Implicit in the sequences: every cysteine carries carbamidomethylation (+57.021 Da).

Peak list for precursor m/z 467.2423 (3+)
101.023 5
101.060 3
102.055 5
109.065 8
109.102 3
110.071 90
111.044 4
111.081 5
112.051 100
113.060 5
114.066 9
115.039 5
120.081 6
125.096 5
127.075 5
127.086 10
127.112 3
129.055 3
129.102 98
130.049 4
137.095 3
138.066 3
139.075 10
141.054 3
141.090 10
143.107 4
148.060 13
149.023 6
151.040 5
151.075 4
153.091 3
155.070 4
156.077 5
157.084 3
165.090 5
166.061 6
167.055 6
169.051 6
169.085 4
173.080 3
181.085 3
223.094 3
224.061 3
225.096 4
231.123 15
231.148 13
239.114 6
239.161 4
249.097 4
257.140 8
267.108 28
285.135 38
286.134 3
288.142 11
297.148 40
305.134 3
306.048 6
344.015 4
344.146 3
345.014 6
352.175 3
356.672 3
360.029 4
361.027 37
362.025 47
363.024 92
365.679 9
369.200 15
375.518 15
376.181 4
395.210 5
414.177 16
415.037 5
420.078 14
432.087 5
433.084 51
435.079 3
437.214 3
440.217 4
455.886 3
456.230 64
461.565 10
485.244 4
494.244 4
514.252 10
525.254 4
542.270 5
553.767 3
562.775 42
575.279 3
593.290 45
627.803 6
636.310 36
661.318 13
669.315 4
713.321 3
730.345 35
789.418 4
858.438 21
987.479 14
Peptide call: KFHEKHHSHRG
Posterior probability: 0.99
Mods: none | Theoretical neutral mass: 1398.7017 Da | Bonds covered: 8 of 10 | Protein's organism: Homo sapiens
Peak annotations:
110.071,H immonium
456.230,y4
593.290,y5
562.775,y9 2+
297.148,y5 2+
636.310,y10 2+
730.345,y6
858.438,y7
414.177,int(FHE)
375.518,y9 3+
369.200,y3
987.479,y8
288.142,y5-H2O 2+
461.565,precursor-NH3 3+
365.679,y6 2+
120.081,F immonium
627.803,y10-NH3 2+
395.210,b6-H2O 2+
542.270,b4
102.055,E immonium
494.244,y8 2+
485.244,y8-H2O 2+
789.418,b6-H2O
553.767,y9-H2O 2+
352.175,y3-NH3
575.279,y5-H2O
356.672,y6-H2O 2+
713.321,y6-NH3

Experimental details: Sample species: Homo sapiens. MS2 fragmentation method: HCD.